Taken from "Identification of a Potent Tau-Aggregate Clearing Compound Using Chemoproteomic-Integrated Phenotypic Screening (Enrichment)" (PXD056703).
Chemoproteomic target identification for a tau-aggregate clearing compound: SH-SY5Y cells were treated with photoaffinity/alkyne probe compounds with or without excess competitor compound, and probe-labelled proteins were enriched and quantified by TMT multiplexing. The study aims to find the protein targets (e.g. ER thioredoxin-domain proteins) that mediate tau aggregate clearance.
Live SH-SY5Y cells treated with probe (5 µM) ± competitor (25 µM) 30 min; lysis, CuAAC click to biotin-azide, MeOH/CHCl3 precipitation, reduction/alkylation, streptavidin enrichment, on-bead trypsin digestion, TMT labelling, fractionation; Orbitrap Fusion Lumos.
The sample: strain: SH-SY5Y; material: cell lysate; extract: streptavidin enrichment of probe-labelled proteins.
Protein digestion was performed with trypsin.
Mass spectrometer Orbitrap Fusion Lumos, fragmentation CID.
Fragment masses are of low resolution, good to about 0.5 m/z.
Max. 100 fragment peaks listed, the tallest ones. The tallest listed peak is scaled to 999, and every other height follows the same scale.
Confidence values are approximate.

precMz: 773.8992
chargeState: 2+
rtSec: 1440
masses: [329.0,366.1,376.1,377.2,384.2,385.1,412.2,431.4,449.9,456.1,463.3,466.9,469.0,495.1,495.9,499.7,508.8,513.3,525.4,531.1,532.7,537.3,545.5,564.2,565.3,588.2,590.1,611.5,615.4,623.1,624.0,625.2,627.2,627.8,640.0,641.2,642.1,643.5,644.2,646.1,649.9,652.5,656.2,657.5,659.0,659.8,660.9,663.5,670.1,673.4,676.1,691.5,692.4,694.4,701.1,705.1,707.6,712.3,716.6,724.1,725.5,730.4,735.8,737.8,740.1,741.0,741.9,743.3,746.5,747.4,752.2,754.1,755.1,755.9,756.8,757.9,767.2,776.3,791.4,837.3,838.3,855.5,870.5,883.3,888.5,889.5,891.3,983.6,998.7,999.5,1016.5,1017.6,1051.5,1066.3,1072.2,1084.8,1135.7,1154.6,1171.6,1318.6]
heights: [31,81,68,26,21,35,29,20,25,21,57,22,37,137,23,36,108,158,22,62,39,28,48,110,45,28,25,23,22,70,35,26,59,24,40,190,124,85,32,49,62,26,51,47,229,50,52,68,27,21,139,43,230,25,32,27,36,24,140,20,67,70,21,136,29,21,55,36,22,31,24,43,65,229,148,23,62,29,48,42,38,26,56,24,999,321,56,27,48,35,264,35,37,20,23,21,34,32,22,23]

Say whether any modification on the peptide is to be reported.
Yes, it is modified: a TMT 6/10/11-plex tag on K12.

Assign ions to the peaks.
y1 at 376.1 | y2 at 463.3 | y3 at 564.2 | y4 at 692.4 | y5 at 791.4 | y6 at 888.5 | y7 at 1016.5 | y7^2 at 508.8 | b5 at 531.1 | b6 at 659.0 | y6-H2O at 870.5 | b4-H2O at 384.2 | b4-NH3 at 385.1 | b5-H2O at 513.3 | b6-H2O at 641.2 | b8-H2O at 837.3 | y3 M+1 at 565.3 | b6 M+1 at 659.8 | y6 M+1 at 889.5 | y7 M+1 at 1017.6

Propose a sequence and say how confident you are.
EGNTEQPVQTSK(tmt)
Chance of being right: 99%

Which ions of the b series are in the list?
b5 and b6.

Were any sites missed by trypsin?
No.

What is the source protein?
REST corepressor 3 (RCOR3, Q9P2K3), residues 182 to 193.

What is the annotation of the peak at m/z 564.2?
The annotation at m/z 564.2 is y3, which stands for the last 3 residues (TSK), charge 1+.